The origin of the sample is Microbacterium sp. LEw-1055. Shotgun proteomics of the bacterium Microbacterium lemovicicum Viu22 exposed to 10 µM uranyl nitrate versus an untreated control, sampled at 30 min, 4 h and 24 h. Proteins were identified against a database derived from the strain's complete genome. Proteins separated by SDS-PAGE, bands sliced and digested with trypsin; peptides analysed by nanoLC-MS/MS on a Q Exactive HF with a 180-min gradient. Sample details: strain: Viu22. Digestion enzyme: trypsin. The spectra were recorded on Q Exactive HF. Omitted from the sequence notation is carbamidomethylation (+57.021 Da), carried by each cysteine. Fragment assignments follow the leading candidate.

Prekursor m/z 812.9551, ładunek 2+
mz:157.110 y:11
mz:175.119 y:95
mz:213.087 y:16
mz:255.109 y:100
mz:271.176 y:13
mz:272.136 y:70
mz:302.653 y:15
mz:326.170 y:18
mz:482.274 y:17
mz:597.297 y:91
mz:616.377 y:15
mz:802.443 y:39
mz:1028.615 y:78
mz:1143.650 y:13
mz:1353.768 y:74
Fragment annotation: [(175.12, "y1"), (616.38, "y6"), (802.44, "y8"), (1028.62, "y10"), (1143.65, "y11"), (1353.77, "y13"), (272.14, "b2"), (482.27, "b4"), (597.30, "b5"), (157.11, "y1-H2O"), (271.18, "y2-NH3"), (255.11, "b2-NH3"), (326.17, "internal PLD")]
Peptide call: DRPLDILGEGTAVIR - 0.90
Mods: none | Elemental formula: C70H121N21O23 | Theoretical neutral mass: 1623.8944 Da | Share of listed intensity explained: 95% | Cleavages seen: 6 of 14 | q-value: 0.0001